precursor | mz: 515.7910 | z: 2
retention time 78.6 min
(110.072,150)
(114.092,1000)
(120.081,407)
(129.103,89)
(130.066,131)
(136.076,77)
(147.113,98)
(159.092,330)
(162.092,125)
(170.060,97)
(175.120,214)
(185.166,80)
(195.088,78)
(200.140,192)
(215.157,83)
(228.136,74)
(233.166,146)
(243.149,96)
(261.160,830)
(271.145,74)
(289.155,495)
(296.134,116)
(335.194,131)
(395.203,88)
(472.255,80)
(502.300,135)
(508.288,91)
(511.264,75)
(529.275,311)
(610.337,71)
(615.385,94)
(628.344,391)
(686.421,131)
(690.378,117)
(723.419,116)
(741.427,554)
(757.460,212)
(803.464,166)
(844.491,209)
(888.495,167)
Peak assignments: 175.120 -> y1, 502.300 -> y4, 615.385 -> y5, 686.421 -> y6, 757.460 -> y7, 844.491 -> y8, 529.275 -> b5, 741.427 -> b7, 511.264 -> b5-H2O, 723.419 -> b7-H2O, 159.092 -> imm W
Peptide: WSAAIIVDR
Match confidence: almost certain, 99%
Theoretical neutral mass: 1029.5607 Da
Mass error: +6.5 ppm
Intensity explained: 29%
Backbone bonds with an ion: 7 of 8
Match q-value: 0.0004
Taxon: Bombyx mori

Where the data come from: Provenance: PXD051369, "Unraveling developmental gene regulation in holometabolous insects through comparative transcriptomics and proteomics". The sample derives from Bombyx mori. Conditions of this sample: material: whole animal; time: pupa, day 3 post-pupation; stage: pupa. The enzyme used for digestion was trypsin. Spectra were acquired by HCD fragmentation; the instrument was Orbitrap Exploris 480.